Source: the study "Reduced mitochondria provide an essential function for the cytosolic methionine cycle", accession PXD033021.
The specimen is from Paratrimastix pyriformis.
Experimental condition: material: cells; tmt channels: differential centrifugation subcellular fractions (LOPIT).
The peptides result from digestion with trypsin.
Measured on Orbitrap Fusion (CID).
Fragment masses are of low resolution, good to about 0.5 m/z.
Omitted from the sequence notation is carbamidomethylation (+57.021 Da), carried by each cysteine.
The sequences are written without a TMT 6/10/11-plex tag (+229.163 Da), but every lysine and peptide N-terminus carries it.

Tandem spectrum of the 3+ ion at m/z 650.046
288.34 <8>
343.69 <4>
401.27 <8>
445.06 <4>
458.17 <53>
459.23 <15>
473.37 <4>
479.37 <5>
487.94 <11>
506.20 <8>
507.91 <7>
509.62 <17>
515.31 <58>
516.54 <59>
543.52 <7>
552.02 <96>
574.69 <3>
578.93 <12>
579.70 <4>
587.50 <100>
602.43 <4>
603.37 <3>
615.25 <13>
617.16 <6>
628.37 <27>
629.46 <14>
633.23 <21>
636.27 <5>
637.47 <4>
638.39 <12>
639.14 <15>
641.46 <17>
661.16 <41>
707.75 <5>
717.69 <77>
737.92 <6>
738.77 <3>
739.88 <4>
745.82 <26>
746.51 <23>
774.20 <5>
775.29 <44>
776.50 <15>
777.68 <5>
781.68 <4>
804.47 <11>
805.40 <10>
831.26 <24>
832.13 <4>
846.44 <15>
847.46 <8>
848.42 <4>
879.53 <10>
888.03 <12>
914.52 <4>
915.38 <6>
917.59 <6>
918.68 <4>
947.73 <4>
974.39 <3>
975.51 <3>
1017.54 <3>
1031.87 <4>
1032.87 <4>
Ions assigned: [(401.27, "y3+"), (458.17, "y4+"), (487.94, "y10++"), (506.20, "b2+"), (515.31, "y5+"), (516.54, "y11++ or b8++"), (552.02, "b9++"), (587.50, "b10++"), (628.37, "y6+"), (629.46, "y6+ iso1"), (661.16, "b11++"), (717.69, "b12++"), (745.82, "b13++"), (775.29, "y7+"), (804.47, "b5+"), (831.26, "b15++"), (846.44, "y8+"), (847.46, "y8+ iso1")]
Match: YISPNLGGAAFIGGIIR
ID confidence: very strong, 99%
Mods: only the fixed ones | Elemental formula: C88[13C]4H147N22[15N]O23 | Calculated monoisotopic mass: 1947.1145 Da | Explained intensity: 67% | Bond coverage: 10 of 16 | Source protein: Trafficking protein particle complex subunit (PAPYR_1562, A0ABQ8URW5) | Protein positions: 125-141 | Species: Paratrimastix pyriformis | Precursor neutral mass: 1947.116 Da | Residues the ladder does not order: Y1-I2, S3-N5, L6-G7, G8-A9, I16-R17